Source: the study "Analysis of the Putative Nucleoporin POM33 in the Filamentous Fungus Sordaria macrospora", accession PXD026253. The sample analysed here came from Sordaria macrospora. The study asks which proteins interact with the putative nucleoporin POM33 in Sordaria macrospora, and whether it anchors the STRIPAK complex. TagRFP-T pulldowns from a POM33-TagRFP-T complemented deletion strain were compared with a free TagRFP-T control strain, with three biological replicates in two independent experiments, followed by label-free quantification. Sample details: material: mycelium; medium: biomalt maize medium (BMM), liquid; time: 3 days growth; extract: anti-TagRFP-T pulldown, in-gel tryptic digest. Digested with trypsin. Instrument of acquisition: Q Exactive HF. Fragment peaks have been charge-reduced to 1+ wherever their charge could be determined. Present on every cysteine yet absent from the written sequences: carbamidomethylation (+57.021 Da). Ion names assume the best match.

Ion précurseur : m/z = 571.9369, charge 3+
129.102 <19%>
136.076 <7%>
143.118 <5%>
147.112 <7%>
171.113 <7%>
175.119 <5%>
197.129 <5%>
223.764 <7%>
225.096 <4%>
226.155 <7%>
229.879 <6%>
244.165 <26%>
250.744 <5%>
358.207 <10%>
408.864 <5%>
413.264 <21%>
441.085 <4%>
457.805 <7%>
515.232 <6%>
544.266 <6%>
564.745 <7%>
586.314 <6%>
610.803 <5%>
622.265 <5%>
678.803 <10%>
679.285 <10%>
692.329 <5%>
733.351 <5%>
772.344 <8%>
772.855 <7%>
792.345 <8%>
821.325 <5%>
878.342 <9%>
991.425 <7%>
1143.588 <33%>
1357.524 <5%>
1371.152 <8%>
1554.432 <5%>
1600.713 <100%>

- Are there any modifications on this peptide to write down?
  No, there is none to report.

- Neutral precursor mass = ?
  A neutral mass of 1712.789 Da follows from (m/z − 1.00728) × 3.

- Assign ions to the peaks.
  * 1600.713 = y13
* 244.165 = y2
* 129.102 = y1-H2O
* 678.803 = b11^2+
* 358.207 = y3
* 792.345 = y13-NH3^2+
* 772.344 = y12^2+
* 226.155 = y2-H2O
* 147.112 = y1
* 136.076 = Imm-Y
* 991.425 = b8
* 564.745 = b9^2+
* 171.113 = b2
* 586.314 = y5
* 515.232 = y12^3+
* 143.118 = a2
* 610.803 = y10^2+
* 692.329 = y11^2+

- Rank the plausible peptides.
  {"LGCYRPEDHIDNPK": "secure"}